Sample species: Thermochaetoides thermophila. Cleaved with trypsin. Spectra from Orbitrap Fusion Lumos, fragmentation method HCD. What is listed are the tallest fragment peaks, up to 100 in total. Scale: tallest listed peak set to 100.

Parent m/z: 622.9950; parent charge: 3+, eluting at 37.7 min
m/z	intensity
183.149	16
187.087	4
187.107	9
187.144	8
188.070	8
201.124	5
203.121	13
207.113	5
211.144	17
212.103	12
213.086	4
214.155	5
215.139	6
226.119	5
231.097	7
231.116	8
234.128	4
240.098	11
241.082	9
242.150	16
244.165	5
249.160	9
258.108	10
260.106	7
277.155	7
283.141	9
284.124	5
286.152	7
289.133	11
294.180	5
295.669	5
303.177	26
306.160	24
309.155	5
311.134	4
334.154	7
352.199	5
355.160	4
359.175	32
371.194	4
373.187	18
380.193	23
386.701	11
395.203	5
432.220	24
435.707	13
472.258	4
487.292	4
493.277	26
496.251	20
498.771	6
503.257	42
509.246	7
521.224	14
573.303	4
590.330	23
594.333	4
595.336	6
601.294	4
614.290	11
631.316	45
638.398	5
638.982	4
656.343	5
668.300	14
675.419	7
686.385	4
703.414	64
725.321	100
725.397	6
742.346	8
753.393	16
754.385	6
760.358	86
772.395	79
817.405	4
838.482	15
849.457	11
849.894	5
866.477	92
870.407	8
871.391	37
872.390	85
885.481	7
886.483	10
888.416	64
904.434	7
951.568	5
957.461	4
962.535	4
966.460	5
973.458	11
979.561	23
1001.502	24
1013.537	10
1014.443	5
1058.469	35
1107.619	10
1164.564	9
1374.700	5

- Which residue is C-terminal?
  R (arginine).

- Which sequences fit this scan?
  LPPNAPLYLQEQAEQR (confidence 0.99)

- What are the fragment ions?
  183.149 a2; 211.144 b2; 212.103 PN internal; 214.155 LQ-CO internal; 240.098 QE-H2O internal; 242.150 LQ internal; 249.160 LY-CO internal; 258.108 QE internal; 277.155 LY internal; 283.141 PNA internal; 286.152 y2-NH3; 303.177 y2; 309.155 PPN internal; 371.194 LQE internal; 380.193 PPNA internal; 432.220 y3; 435.707 y7-H2O²⁺; 487.292 PLYL internal; 493.277 b5; 503.257 y4; 573.303 b6-NH3; 590.330 b6; 614.290 y5-NH3; 631.316 y5; 656.343 PNAPLY internal; 675.419 a7; 686.385 b7-NH3; 703.414 b7; 742.346 y6-H2O; 760.358 y6; 838.482 a8; 849.457 b8-NH3; 866.477 b8; 870.407 y7-H2O; 871.391 y7-NH3; 888.416 y7; 951.568 a9; 962.535 b9-NH3; 979.561 b9; 1001.502 y8; 1107.619 b10; 1164.564 y9; 1374.700 y11

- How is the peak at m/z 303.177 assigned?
  You are looking at y2 at m/z 303.177, which corresponds to the last 2 residues (QR), charge 1+.

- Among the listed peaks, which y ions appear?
  y2, y3, y4, y5, y6, y7, y8, y9 and y11.